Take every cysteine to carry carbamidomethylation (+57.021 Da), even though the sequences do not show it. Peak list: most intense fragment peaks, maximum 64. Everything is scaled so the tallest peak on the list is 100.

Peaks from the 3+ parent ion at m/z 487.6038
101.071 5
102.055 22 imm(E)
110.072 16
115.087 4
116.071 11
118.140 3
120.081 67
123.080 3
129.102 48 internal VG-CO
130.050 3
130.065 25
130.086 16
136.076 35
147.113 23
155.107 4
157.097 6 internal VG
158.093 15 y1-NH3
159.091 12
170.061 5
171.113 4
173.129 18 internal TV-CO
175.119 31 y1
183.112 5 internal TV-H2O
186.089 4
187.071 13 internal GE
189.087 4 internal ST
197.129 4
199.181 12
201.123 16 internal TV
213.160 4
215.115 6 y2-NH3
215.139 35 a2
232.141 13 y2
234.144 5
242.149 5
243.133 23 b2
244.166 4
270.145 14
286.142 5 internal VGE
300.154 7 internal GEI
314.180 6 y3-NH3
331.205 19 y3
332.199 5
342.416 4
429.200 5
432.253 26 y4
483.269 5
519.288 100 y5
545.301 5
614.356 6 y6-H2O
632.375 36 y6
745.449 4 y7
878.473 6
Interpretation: IESTVGEILSTVGR
Confidence: 99%
Alternative assignments: none close
Chemical formula: C62H109N17O23
Calculated monoisotopic mass: 1459.7882 Da
Mass error: +0.9 ppm
Backbone bonds with an ion: 8 of 13
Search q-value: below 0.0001
Measured neutral mass: 1459.790 Da
Order not fixed by the main ion series: I1-E2, S3-E7

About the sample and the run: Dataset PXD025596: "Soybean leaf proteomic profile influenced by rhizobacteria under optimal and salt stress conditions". The sample derives from Glycine max. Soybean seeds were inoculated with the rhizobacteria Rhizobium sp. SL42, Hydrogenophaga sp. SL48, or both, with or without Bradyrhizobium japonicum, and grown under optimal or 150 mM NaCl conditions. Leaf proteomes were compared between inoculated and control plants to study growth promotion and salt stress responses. Leaf protein extracted with a plant total protein kit after methanol/acetone washes, tryptic digestion, shotgun LC-MS/MS on Orbitrap, Mascot search against soybean RefSeq. The protein sample was treated with trypsin for digestion. MS instrument: Q Exactive HF.